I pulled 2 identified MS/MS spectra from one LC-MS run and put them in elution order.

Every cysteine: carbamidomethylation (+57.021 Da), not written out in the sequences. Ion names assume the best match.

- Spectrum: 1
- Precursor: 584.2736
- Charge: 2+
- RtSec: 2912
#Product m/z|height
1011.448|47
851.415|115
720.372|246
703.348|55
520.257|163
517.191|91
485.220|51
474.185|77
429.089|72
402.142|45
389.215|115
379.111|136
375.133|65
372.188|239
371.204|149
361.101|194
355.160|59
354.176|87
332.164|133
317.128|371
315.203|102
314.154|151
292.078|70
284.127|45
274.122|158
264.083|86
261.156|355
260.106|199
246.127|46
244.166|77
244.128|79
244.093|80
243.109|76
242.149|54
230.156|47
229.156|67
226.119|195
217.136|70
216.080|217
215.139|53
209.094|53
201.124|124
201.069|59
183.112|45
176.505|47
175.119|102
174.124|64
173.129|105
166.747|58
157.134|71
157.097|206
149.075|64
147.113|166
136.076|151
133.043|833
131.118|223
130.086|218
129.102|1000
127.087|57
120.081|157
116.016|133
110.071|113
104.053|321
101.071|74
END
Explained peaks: y1 147.113; y2 261.156; y3 389.215; y4 520.257; y6 720.372; y7 851.415; y8 1011.448; b1 157.097; b2 317.128; y1-NH3 130.086; y2-NH3 244.128; y3-H2O 371.204; y3-NH3 372.188; y6-NH3 703.348; b4-H2O 517.191; a1 129.102; internal SL-CO 173.129; internal SL-H2O 183.112; internal SL 201.124; internal QN 243.109; internal MQ 260.106; internal CM-CO 264.083; internal CM 292.078; internal MSL-H2O 314.154; internal MSL 332.164; internal CMS-H2O 361.101; internal CMS 379.111; Imm-Q 101.071; Imm-M 104.053; Imm-C(cam) 133.043
Peptide candidates:
1. [+43.0058]-LCMSLMQNK, 99%
Share of listed intensity explained: 67%; Bond coverage: 7 of 8

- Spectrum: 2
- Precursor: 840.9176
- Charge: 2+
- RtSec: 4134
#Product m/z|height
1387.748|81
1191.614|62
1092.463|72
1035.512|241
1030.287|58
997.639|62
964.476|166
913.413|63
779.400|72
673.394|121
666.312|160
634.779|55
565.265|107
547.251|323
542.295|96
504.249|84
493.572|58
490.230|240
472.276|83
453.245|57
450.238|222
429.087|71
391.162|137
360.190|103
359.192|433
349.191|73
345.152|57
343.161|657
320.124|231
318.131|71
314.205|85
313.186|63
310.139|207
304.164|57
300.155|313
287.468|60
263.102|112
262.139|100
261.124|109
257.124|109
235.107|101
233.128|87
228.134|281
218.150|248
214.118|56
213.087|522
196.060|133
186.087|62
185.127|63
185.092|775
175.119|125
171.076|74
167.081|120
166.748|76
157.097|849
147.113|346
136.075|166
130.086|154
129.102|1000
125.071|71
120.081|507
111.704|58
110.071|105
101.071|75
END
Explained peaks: y1 147.113; y2 218.150; y3 349.191; y4 450.238; y5 565.265; y6 666.312; y7 779.400; y9 964.476; y10 1035.512; b1 157.097; b2 228.134; b3 343.161; b4 490.230; b5 547.251; y1-NH3 130.086; a1 129.102; internal GQ 186.087; internal DF-CO 235.107; internal AGQ 257.124; internal DF 263.102; internal FGV 304.164; internal TDT 318.131; internal DFG 320.124; internal ADFG 391.162; Imm-Q 101.071; Imm-F 120.081
Peptide candidates:
1. [+43.0058]-LADFGVAGQLTDTMAK, 99%
Share of listed intensity explained: 57%; Bond coverage: 14 of 15

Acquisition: In terms of species, the sample is from Homo sapiens. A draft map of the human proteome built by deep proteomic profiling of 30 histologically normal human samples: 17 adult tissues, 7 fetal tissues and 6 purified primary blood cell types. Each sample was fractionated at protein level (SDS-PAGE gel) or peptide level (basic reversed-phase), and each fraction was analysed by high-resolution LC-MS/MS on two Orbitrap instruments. Sample details: clinical group: histologically normal; time: adult; material: CD4+ T cells; extract: basic reversed-phase peptide fractionation; method: basic reversed-phase fractionation, LTQ Orbitrap Velos; fraction: 19. The digestion used trypsin. Acquired with HCD fragmentation.